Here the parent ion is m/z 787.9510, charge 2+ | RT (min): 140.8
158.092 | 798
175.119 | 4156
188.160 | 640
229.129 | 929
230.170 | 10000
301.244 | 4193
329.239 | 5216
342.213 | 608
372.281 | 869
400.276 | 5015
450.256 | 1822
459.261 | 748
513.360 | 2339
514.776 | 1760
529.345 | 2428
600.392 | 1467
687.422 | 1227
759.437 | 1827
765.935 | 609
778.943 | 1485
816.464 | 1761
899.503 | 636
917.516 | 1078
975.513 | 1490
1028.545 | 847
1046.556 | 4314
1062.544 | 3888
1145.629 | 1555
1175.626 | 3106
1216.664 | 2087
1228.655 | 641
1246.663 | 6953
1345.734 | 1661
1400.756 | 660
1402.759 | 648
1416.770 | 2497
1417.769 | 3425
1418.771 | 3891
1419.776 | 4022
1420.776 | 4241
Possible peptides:
1) [TMT6plex]-VALSSETEVALAR, probability 0.99
Modified residues: a TMT 6/10/11-plex tag on the N-terminus | Molecular formula: C65[13C]4H120N17[15N]O23 | Mass error: -0.2 ppm | Matched intensity: 73% | Bond coverage: 11 of 12 | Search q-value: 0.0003 | Organism: Homo sapiens
Identified fragments:
158.092 → y1-NH3
175.119 → y1
229.129 → y2-NH3
230.170 → cleaved tag
301.244 → a1
329.239 → b1
342.213 → y3-NH3
372.281 → a2
400.276 → b2
513.360 → b3
529.345 → y5
600.392 → b4
687.422 → b5
759.437 → y7
778.943 → precursor-H2O++
816.464 → b6
899.503 → b7-H2O
917.516 → b7
975.513 → y9
1028.545 → b8-H2O
1046.556 → b8
1062.544 → y10
1145.629 → b9
1175.626 → y11
1216.664 → b10
1228.655 → y12-H2O
1246.663 → y12

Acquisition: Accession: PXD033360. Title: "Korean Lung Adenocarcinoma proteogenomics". The sample derives from Homo sapiens. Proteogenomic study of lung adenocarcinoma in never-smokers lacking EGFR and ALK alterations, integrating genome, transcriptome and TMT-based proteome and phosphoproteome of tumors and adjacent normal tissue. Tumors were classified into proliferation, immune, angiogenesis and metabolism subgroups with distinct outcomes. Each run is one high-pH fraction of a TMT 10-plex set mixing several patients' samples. The protease used was trypsin. Fragmentation: HCD; instrument: Q Exactive.